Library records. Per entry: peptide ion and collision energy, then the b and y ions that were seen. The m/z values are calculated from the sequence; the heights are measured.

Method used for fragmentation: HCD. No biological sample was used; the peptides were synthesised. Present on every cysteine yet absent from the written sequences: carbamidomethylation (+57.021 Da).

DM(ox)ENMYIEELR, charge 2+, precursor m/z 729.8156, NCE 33
```
175.119:25 [y1]
263.070:61 [b2]
288.203:41 [y2]
392.112:16 [b3]
417.246:27 [y3]
506.155:19 [b4]
546.288:59 [y4]
637.196:16 [b5]
659.372:73 [y5]
800.259:3 [b6]
822.436:100 [y6]
953.476:51 [y7]
1067.519:59 [y8]
1196.562:64 [y9]
```

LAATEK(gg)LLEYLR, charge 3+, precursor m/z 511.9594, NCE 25
```
175.119:10 [y1]
185.128:52 [b2]
256.166:8 [b3]
288.203:7 [y2]
347.200:10 [y5++]
357.213:3 [b4]
364.701:2 [b6++]
403.742:2 [y6++]
421.243:6 [b7++]
451.266:34 [y3]
477.785:4 [b8++]
486.256:6 [b5]
524.811:9 [y7++]
542.306:2 [b9++]
580.309:83 [y4]
589.332:10 [y8++]
639.856:28 [y9++]
675.375:100 [y10++]
693.393:54 [y5]
710.893:59 [y11++]
728.394:12 [b6]
806.477:20 [y6]
841.478:22 [b7]
954.562:3 [b8]
1048.615:5 [y7]
1177.658:2 [y8]
```

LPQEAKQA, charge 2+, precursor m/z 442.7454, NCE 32
```
211.144:7 [b2]
218.114:12 [y2]
346.208:15 [y3]
386.203:100 [y7++]
417.246:14 [y4]
539.282:7 [b5]
546.288:16 [y5]
674.347:16 [y6]
771.400:14 [y7]
```

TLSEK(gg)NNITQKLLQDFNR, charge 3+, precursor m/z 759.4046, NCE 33
```
175.119:16 [y1]
215.139:46 [b2]
289.162:6 [y2]
302.171:8 [b3]
340.162:3 [y5++]
436.230:51 [y3]
517.293:12 [y8++]
551.257:31 [y4]
631.846:17 [y10++]
673.352:5 [b5]
679.316:74 [y5]
688.388:13 [y11++]
745.410:13 [y12++]
792.400:100 [y6]
802.431:31 [y13++]
901.437:7 [b7]
905.484:89 [y7]
923.500:31 [y14++]
988.021:14 [y15++]
1014.521:10 [b8]
1031.537:92 [y16++]
1033.579:41 [y8]
1161.637:26 [y9]
1262.685:52 [y10]
1375.769:7 [y11]
1489.812:6 [y12]
1603.855:7 [y13]
```

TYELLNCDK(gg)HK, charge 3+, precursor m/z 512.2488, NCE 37
```
147.113:60 [y1]
265.118:56 [b2]
284.172:28 [y2]
394.161:11 [b3]
401.187:12 [y5++]
458.209:24 [y6++]
514.751:29 [y7++]
526.310:32 [y3]
571.293:18 [y8++]
635.814:7 [y9++]
641.337:26 [y4]
801.367:55 [y5]
915.410:100 [y6]
1028.494:41 [y7]
1141.578:7 [y8]
```

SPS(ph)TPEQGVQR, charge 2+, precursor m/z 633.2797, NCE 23
```
175.119:8 [y1]
185.092:13 [b2]
303.178:11 [y2]
352.090:5 [b3]
402.246:2 [y3]
407.214:21 [y7++]
453.138:27 [b4]
457.738:4 [y8++]
459.267:17 [y4]
541.237:7 [y9++]
587.326:10 [y5]
589.764:20 [y10++]
679.233:5 [b6]
716.369:6 [y6]
807.292:5 [b7]
813.421:100 [y7]
914.469:15 [y8]
963.382:4 [b9]
1081.467:7 [y9]
1091.441:3 [b10]
```

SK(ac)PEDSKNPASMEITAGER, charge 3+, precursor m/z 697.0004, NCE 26
```
175.119:1 [y1]
258.145:43 [b2]
361.183:2 [y3]
432.220:3 [y4]
533.268:10 [y5]
548.767:1 [b10++]
581.282:3 [y11++]
592.283:2 [b11++]
646.352:8 [y6]
722.325:2 [b13++]
745.867:4 [y14++]
775.394:7 [y7]
803.380:4 [y15++]
867.902:2 [y16++]
906.435:5 [y8]
916.428:100 [y17++]
928.437:1 [b8]
993.467:12 [y9]
1064.504:2 [y10]
1161.557:12 [y11]
1275.600:5 [y12]
```

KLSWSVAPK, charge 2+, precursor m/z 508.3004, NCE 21
```
147.113:5 [y1]
242.186:24 [b2]
244.166:49 [y2]
315.203:12 [y3]
329.218:2 [b3]
435.248:2 [b8++]
501.303:10 [y5]
515.298:2 [b4]
687.382:10 [y6]
701.398:7 [b6]
772.435:40 [b7]
774.414:100 [y7]
869.488:5 [b8]
887.499:92 [y8]
```

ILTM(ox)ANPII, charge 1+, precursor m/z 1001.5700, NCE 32
```
227.175:22 [b2]
245.186:12 [y2]
328.223:26 [b3]
342.239:88 [y3]
456.282:39 [y4]
475.258:34 [b4]
546.296:71 [b5]
660.339:100 [b6]
757.391:36 [b7]
775.402:5 [y7]
870.475:15 [b8]
```

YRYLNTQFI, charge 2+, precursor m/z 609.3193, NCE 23
```
132.102:13 [y1]
279.170:49 [y2]
320.172:5 [b2]
406.208:6 [b6++]
407.229:3 [y3]
470.238:18 [b7++]
508.277:2 [y4]
543.772:23 [b8++]
596.319:9 [b4]
710.362:15 [b5]
811.410:12 [b6]
939.468:100 [b7]
1086.537:25 [b8]
```

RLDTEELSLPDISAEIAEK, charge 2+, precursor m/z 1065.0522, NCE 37
```
147.113:29 [y1]
276.155:21 [y2]
347.193:39 [y3]
385.219:31 [b3]
460.277:17 [y4]
615.310:14 [b5]
691.862:7 [b12++]
735.378:7 [b13++]
744.352:22 [b6]
747.388:13 [y7]
857.436:20 [b7]
860.472:8 [y8]
944.468:38 [b8]
1057.552:100 [b9]
1072.552:11 [y10]
1269.632:84 [b11]
1382.716:9 [b12]
1469.748:6 [b13]
1669.828:37 [b15]
```

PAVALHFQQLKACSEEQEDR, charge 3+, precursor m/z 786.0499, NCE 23
```
169.097:14 [b2]
175.119:25 [y1]
268.166:27 [b3]
290.146:27 [y2]
339.203:29 [b4]
452.287:35 [b5]
547.247:8 [y4]
589.346:25 [b6]
617.359:23 [b11++]
626.267:33 [y10++]
652.877:42 [b12++]
676.290:11 [y5]
810.868:25 [y13++]
884.402:40 [y14++]
892.364:11 [y7]
952.931:100 [y15++]
1009.473:35 [y16++]
1034.002:11 [b18++]
1044.992:40 [y17++]
1052.395:31 [y8]
1091.515:24 [b19++]
1094.526:14 [y18++]
1105.615:9 [b10]
1123.432:39 [y9]
```

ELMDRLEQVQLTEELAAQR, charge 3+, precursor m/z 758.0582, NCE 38
```
175.119:42 [y1]
243.134:23 [b2]
303.178:14 [y2]
323.155:2 [b5++]
374.174:1 [b3]
374.215:33 [y3]
444.218:3 [b7++]
445.252:61 [y4]
508.247:9 [b8++]
557.782:5 [b9++]
558.336:57 [y5]
645.302:20 [b5]
678.353:3 [b11++]
687.378:64 [y6]
758.387:24 [b6]
816.421:60 [y7]
887.429:47 [b7]
892.487:2 [y15++]
917.469:100 [y8]
950.000:3 [y16++]
1015.488:75 [b8]
1030.553:59 [y9]
1114.556:30 [b9]
1158.611:20 [y10]
1242.615:25 [b10]
1257.680:3 [y11]
1355.699:4 [b11]
```